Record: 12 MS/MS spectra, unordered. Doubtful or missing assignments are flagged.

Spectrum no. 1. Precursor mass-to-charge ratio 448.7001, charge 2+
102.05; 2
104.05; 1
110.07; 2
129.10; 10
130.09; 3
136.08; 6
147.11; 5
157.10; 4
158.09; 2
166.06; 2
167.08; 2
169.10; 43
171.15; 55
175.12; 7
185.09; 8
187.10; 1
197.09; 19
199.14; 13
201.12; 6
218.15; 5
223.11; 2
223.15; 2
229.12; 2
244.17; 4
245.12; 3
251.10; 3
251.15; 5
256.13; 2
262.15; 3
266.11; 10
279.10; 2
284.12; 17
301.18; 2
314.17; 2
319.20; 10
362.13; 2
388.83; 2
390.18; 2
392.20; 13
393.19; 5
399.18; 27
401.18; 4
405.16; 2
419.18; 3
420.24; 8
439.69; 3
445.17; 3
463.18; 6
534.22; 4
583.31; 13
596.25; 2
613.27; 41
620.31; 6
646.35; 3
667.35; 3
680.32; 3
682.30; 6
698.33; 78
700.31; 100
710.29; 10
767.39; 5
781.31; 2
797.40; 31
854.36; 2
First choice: [Acetyl]-GPSYGMSR (confidence 0.99)
Annotated peaks: 104.05 immonium M | 136.08 immonium Y | 157.10 PS-28 internal | 158.09 y1-17 | 167.08 PS-18 internal | 169.10 a2 | 175.12 y1 | 185.09 PS internal | 197.09 b2 | 223.11 SY-28 internal | 245.12 y2-17 | 251.10 SY internal | 256.13 a3 | 262.15 y2 | 266.11 b3-18 | 284.12 b3 | 390.18 y7-18^2 | 393.19 y3 | 399.18 y7^2 | 439.69 p-18^2 | 596.25 y5-17 | 613.27 y5 | 682.30 y6-18 | 700.31 y6

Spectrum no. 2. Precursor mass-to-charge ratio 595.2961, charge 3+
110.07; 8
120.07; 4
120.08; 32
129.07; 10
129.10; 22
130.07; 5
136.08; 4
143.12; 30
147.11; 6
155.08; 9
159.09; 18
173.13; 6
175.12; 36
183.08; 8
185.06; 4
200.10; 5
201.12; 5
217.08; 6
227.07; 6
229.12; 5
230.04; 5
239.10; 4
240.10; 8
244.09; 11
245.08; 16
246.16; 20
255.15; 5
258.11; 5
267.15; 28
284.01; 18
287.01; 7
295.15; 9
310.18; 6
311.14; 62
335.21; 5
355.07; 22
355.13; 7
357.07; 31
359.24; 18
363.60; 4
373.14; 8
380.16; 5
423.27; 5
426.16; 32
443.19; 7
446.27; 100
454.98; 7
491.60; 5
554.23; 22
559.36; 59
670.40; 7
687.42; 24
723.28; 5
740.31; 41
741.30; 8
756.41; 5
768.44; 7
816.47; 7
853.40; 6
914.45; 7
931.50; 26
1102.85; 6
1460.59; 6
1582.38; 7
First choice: [Gln->pyro-Glu]-QAQDQWLDEQLSIAR (confidence 0.99)
Annotated peaks: 155.08 a2 | 159.09 immonium W | 173.13 LS-28 internal | 175.12 y1 | 183.08 b2 | 200.10 AQ internal | 201.12 LS internal | 217.08 DE-28 internal | 227.07 DE-18 internal | 229.12 LD internal | 240.10 EQ-18 internal | 244.09 QD internal | 245.08 DE internal | 246.16 y2 | 258.11 EQ internal | 311.14 b3 | 335.21 y6-18^2 | 355.13 DEQ-18 internal | 359.24 y3 | 373.14 DEQ internal | 426.16 b4 | 443.19 AQDQ internal | 446.27 y4 | 554.23 b5 | 559.36 y5 | 670.40 y6-17 | 687.42 y6 | 723.28 b6-17 | 740.31 b6 | 816.47 y7 | 853.40 b7 | 931.50 y8

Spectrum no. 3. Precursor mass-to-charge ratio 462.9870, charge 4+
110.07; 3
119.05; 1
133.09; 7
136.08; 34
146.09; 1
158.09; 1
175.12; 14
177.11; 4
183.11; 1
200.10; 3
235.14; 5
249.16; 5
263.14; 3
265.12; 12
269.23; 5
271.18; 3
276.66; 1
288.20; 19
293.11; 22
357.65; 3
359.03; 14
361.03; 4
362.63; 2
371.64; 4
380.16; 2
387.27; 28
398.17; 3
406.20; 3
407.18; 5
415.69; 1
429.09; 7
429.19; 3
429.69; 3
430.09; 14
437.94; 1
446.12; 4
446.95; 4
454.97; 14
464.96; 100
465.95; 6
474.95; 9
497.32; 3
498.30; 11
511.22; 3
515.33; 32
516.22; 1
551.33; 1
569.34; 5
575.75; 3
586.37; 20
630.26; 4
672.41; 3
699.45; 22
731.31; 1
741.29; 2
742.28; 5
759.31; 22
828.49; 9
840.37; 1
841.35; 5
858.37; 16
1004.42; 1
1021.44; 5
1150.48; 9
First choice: GAHYSNEVYELAQVLR (confidence 0.99)
Annotated peaks: 110.07 immonium H | 136.08 immonium Y | 158.09 y1-17 | 175.12 y1 | 200.10 AQ internal | 235.14 VY-28 internal | 263.14 VY internal | 265.12 YE-28 internal | 271.18 y2-17 | 288.20 y2 | 293.11 YE internal | 371.64 b7-17^2 | 380.16 b7^2 | 387.27 y3 | 406.20 YEL internal | 429.19 b4 | 429.69 b8^2 | 497.32 y4-18 | 498.30 y4-17 | 511.22 b9^2 | 515.33 y4 | 516.22 b5 | 569.34 y5-17 | 575.75 b10^2 | 586.37 y5 | 630.26 b6 | 699.45 y6 | 731.31 a7 | 741.29 b7-18 | 742.28 b7-17 | 759.31 b7 | 828.49 y7 | 840.37 b8-18 | 841.35 b8-17 | 858.37 b8 | 1021.44 b9 | 1150.48 b10

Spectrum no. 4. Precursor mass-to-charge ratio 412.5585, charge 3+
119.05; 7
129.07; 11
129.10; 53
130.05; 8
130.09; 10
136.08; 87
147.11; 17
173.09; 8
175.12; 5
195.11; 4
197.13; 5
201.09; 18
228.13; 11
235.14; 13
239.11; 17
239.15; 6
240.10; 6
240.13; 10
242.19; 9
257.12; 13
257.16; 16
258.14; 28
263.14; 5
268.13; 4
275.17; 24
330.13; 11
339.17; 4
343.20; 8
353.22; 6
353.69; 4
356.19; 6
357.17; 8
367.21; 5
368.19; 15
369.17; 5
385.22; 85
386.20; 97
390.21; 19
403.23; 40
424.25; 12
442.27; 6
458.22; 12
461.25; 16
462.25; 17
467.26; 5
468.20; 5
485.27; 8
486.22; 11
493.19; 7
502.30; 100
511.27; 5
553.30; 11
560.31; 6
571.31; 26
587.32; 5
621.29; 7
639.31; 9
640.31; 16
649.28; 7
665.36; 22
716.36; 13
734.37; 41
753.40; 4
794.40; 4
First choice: LKAEEYVQQK (confidence 0.99)
Annotated peaks: 129.10 y1-18 | 130.09 y1-17 | 136.08 immonium Y | 147.11 y1 | 173.09 AE-28 internal | 201.09 AE internal | 228.13 VQ internal | 235.14 YV-28 internal | 242.19 b2 | 257.12 QQ internal | 257.16 y2-18 | 258.14 y2-17 | 263.14 YV internal | 275.17 y2 | 330.13 AEE internal | 356.19 VQQ internal | 385.22 y3-18 | 386.20 y3-17 | 403.23 y3 | 424.25 b4-18 | 442.27 b4 | 458.22 KAEE internal | 485.27 y4-17 | 493.19 AEEY internal | 502.30 y4 | 553.30 b5-18 | 571.31 b5 | 665.36 y5 | 716.36 b6-18 | 734.37 b6 | 794.40 y6

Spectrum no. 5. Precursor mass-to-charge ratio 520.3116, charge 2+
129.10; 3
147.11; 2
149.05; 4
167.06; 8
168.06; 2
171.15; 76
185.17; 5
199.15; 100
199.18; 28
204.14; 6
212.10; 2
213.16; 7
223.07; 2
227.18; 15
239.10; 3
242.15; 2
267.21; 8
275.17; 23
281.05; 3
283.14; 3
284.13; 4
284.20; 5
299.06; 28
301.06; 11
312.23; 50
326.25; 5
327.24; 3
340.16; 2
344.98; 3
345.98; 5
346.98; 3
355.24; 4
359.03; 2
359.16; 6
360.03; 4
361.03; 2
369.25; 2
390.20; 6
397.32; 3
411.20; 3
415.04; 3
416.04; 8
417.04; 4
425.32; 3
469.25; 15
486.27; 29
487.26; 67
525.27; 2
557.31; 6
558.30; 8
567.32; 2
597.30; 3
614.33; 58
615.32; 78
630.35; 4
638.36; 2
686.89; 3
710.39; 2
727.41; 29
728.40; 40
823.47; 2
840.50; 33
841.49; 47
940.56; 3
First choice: VVLLGAPN[Deamidated]AGK (confidence 0.99)
Annotated peaks: 129.10 y1-18 | 147.11 y1 | 171.15 a2 | 185.17 VL-28 internal | 199.15 b2 | 199.18 LL-28 internal | 204.14 y2 | 213.16 VL internal | 227.18 LL internal | 242.15 LGA internal | 275.17 y3 | 284.13 APN[Deamidated] internal | 284.20 LLG internal | 312.23 b3 | 326.25 VLL internal | 355.24 LLGA internal | 390.20 y4 | 397.32 a4 | 425.32 b4 | 487.26 y5 | 558.30 y6 | 615.32 y7 | 728.40 y8 | 841.49 y9 | 940.56 y10

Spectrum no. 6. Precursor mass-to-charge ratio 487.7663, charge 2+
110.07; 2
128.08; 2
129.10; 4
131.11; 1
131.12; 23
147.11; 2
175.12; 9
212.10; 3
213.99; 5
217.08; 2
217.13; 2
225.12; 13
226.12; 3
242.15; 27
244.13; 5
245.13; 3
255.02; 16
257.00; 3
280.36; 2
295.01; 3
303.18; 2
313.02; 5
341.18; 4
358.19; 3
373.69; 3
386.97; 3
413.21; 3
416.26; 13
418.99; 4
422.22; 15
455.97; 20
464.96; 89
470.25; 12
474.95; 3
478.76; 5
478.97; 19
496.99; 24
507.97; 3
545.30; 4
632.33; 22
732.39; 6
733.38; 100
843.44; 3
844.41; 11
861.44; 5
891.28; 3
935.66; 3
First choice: LQTSQ[Deamidated]LQR (confidence 0.99)
Annotated peaks: 175.12 y1 | 217.08 SQ[Deamidated] internal | 225.12 b2-17 | 242.15 b2 | 303.18 y2 | 358.19 y6-18^2 | 413.21 b4-17 | 416.26 y3 | 422.22 y7-18^2 | 478.76 p-18^2 | 545.30 y4 | 632.33 y5 | 733.38 y6 | 843.44 y7-18 | 844.41 y7-17 | 861.44 y7

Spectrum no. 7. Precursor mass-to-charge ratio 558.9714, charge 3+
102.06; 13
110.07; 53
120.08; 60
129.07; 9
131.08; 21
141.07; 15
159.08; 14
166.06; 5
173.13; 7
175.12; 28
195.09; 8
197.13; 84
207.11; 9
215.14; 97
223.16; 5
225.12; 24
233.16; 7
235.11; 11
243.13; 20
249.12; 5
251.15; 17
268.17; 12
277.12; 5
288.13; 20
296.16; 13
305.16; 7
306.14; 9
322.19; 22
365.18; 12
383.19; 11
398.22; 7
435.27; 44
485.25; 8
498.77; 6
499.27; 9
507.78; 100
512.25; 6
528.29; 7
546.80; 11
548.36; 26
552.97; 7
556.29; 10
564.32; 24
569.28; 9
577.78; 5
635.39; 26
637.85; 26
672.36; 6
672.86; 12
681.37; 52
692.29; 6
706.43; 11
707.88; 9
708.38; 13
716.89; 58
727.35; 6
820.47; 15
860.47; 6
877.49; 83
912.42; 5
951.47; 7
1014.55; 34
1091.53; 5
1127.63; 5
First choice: Q[Deamidated]LASFLHGNASLLFR (confidence 0.99)
Annotated peaks: 102.06 a1 | 110.07 immonium H | 120.08 immonium F | 131.08 AS-28 internal | 141.07 AS-18 internal | 159.08 AS internal | 175.12 y1 | 195.09 HG internal | 207.11 SF-28 internal | 215.14 a2 | 223.16 LH-28 internal | 225.12 b2-18 | 235.11 SF internal | 243.13 b2 | 251.15 LH internal | 288.13 ASF-18 internal | 296.16 b3-18 | 305.16 y2-17 | 306.14 ASF internal | 322.19 y2 | 383.19 b4-18 | 398.22 FLH internal | 435.27 y3 | 485.25 SFLH internal | 498.77 y9-18^2 | 499.27 y9-17^2 | 507.78 y9^2 | 512.25 b10-17^2 | 548.36 y4 | 552.97 p-18^3 | 564.32 y10^2 | 635.39 y5 | 637.85 y11^2 | 672.36 y12-18^2 | 672.86 y12-17^2 | 681.37 y12^2 | 707.88 y13-18^2 | 708.38 y13-17^2 | 716.89 y13^2 | 820.47 y7 | 860.47 y8-17 | 877.49 y8 | 951.47 b9-18 | 1014.55 y9 | 1127.63 y10

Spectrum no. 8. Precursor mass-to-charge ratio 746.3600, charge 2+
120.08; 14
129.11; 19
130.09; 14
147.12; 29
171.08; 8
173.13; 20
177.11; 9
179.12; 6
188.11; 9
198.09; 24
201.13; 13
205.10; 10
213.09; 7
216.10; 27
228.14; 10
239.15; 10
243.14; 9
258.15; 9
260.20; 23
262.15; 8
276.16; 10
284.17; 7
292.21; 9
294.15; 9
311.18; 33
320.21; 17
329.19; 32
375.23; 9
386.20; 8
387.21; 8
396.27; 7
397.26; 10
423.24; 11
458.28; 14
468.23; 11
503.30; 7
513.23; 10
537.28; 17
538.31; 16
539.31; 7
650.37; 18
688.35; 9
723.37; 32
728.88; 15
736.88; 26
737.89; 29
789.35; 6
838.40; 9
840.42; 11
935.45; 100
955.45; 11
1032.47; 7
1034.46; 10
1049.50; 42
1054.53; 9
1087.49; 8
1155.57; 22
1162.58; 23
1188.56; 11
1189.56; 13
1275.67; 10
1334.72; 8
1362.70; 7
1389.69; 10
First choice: Q[Deamidated]SIINPDWNFEK (confidence 0.45); or QSIIN[Deamidated]PDWNFEK (confidence 0.10)
The peaks do not settle the modification site.
Annotated peaks (best match): 955.45 b8 | 1362.70 y11

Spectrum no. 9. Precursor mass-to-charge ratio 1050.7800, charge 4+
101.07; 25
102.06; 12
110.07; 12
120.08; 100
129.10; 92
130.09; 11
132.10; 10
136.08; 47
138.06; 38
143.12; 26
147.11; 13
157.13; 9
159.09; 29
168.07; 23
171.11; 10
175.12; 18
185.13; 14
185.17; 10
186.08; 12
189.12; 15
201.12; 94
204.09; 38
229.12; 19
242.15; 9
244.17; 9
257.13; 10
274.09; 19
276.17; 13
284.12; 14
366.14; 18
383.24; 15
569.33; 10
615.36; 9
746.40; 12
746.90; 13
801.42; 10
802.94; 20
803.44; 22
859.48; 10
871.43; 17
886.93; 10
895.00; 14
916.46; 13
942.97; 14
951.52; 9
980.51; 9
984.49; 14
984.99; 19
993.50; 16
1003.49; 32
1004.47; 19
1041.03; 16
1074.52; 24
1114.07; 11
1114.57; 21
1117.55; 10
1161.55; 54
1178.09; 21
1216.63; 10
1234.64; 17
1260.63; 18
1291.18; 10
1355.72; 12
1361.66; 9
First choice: YIFHNFMERLWAYLTIQQLLEQTVSASDADQQALR at M+1 (confidence 0.50); or YIFHNFMERLWAYLTIQQLLEQ[Deamidated]TVSASDADQQALR (confidence 0.35)
The 1 Da shift has two readings: isotope or deamidation.
Annotated peaks (best match): 101.07 immonium Q | 102.06 immonium E | 110.07 immonium H | 120.08 immonium F | 136.08 immonium Y | 157.13 AL-28 internal | 159.09 immonium W | 175.12 y1 | 185.13 AL internal | 201.12 TV internal | 242.15 IQ internal | 257.13 QQ internal | 615.36 y5 | 801.42 y7 | 916.46 y8 | 942.97 b14^2 | 980.51 b23^3 | 984.49 b15-18^2 | 984.99 b15-17^2 | 993.50 b15^2 | 1003.49 y9 | 1041.03 b16-18^2 | 1074.52 y10 | 1114.07 b17^2 | 1114.57 b17^2+i | 1161.55 y11 | 1178.09 b18^2 | 1234.64 b19^2 | 1260.63 y12 | 1291.18 b20^2 | 1361.66 y13

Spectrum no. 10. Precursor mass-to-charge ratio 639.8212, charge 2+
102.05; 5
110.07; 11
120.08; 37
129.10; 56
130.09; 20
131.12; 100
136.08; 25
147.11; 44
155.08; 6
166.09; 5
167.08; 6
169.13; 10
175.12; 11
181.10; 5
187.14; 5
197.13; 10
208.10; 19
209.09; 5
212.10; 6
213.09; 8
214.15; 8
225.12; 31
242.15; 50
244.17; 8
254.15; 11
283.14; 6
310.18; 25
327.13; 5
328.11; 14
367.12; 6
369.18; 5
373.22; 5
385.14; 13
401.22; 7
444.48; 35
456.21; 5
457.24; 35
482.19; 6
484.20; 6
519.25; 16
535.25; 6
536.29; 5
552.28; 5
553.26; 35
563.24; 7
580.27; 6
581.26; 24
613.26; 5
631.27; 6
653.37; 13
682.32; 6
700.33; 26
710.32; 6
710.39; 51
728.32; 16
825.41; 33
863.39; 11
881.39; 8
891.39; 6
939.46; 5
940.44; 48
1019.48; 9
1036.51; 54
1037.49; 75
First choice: IQPN[Deamidated]DGPVFYK (confidence 0.99)
Annotated peaks: 120.08 immonium F | 129.10 y1-18 | 130.09 y1-17 | 136.08 immonium Y | 147.11 y1 | 155.08 GP internal | 169.13 PV-28 internal | 197.13 PV internal | 213.09 PN[Deamidated] internal | 214.15 a2 | 225.12 b2-17 | 242.15 b2 | 254.15 GPV internal | 310.18 y2 | 328.11 PN[Deamidated]D internal | 369.18 DGPV internal | 385.14 PN[Deamidated]DG internal | 401.22 GPVF internal | 457.24 y3 | 482.19 PN[Deamidated]DGP internal | 519.25 y9^2 | 581.26 PN[Deamidated]DGPV internal | 653.37 y5 | 710.39 y6 | 825.41 y7 | 940.44 y8 | 1019.48 y9-18 | 1037.49 y9

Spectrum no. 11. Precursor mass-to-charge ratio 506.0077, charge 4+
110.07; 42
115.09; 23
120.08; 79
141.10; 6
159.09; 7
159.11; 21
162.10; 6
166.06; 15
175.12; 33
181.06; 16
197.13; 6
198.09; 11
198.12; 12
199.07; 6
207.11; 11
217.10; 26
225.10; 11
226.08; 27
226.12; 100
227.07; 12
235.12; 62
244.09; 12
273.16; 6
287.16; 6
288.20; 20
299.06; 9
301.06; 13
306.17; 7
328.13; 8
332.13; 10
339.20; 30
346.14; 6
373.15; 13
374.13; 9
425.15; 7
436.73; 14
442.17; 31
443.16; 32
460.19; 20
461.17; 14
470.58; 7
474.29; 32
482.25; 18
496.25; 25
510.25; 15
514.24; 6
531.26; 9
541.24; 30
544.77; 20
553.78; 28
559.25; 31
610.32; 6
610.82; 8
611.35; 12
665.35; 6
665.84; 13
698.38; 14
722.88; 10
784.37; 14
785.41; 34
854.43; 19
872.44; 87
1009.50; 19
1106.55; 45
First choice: QDFSVPQLPHSSSHWLR (confidence 0.99)
Annotated peaks: 110.07 immonium H | 120.08 immonium F | 159.09 immonium W | 175.12 y1 | 197.13 VP internal | 198.12 PQ-28 internal | 225.10 HS internal | 226.08 b2-18 | 226.12 PQ internal | 227.07 b2-17 | 235.12 PH internal | 244.09 b2 | 288.20 y2 | 306.17 y4^2 | 339.20 PQL internal | 373.15 b3-18 | 374.13 b3-17 | 436.73 y7^2 | 460.19 b4-18 | 461.17 b4-17 | 474.29 y3 | 482.25 y12^3 | 496.25 y8-18^2 | 544.77 y9-18^2 | 553.78 y9^2 | 559.25 b5-18 | 610.32 y10^2 | 610.82 y10^2+i | 611.35 y4 | 665.35 y11-18^2 | 665.84 y11-17^2 | 698.38 y5 | 722.88 y12^2 | 784.37 b7-18 | 785.41 y6 | 854.43 y7-18 | 872.44 y7 | 1009.50 y8 | 1106.55 y9

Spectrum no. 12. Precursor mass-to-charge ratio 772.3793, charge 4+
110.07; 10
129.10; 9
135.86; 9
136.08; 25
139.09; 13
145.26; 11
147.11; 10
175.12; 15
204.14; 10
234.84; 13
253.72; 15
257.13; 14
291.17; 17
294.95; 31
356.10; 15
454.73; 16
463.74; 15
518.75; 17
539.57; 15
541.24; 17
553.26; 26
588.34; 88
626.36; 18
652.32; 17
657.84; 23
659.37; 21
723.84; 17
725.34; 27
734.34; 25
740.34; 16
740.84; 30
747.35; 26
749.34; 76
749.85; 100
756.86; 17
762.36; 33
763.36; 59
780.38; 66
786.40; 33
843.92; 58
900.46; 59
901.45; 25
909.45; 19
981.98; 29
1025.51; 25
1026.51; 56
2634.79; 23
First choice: AAVSHWQQQSYLDSGIHSGATTTAPSLSGK at M+1 (confidence 0.90)
Annotated peaks: 110.07 immonium H | 129.10 y1-18 | 136.08 immonium Y | 147.11 y1 | 204.14 y2 | 257.13 QQ internal | 291.17 y3 | 454.73 b8^2 | 518.75 b9^2 | 553.26 b10-18^2 | 588.34 y6 | 652.32 b6 | 657.84 y14^2 | 659.37 y7 | 749.34 b13-17^2 | 749.85 b13-17^2+i | 762.36 b7-18 | 763.36 b7-17 | 780.38 b7 | 786.40 y17^2 | 843.92 y18^2 | 900.46 y19^2 | 981.98 y20^2 | 1025.51 y21^2

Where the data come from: Organism: Homo sapiens. Enzymatic digestion was performed using trypsin. Fragmentation used: HCD.